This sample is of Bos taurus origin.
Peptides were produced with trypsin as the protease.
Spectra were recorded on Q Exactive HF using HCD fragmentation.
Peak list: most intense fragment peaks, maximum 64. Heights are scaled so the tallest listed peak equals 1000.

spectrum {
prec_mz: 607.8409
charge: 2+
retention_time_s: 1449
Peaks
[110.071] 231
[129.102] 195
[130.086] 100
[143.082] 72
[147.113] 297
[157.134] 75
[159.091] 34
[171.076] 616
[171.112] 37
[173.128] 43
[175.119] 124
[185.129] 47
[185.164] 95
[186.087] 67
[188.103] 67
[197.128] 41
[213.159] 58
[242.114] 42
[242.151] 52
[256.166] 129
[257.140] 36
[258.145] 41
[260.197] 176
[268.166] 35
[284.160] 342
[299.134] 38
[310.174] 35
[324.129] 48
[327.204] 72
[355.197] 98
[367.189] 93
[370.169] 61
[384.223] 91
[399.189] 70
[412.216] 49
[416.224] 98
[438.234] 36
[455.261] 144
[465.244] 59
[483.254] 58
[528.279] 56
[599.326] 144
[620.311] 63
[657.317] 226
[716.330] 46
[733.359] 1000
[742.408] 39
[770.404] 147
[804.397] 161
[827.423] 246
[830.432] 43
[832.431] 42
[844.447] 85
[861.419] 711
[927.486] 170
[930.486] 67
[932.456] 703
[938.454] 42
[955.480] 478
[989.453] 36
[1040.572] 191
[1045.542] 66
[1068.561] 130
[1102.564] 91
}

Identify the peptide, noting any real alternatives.
RLEEELGQLK (99%)

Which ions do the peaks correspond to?
b8 955.480, y1 147.113, b7 827.423, b5 657.317, y1-18 129.102, y9-18 1040.572, y2 260.197, y8-18 927.486, b6 770.404, parent-17^2+ 599.326, b9 1068.561, y1-17 130.086, b4 528.279, b8-17 938.454, a6 742.408

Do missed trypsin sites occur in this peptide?
Missed after R1; count 1.

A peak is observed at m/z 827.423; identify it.
For m/z 827.423, the assignment is b7: the first 7 residues (RLEEELG), charge 1+.

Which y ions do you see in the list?
y1 and y2.

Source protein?
Cytoskeleton associated protein 4 (CKAP4, F1ME65), residues 362 to 371.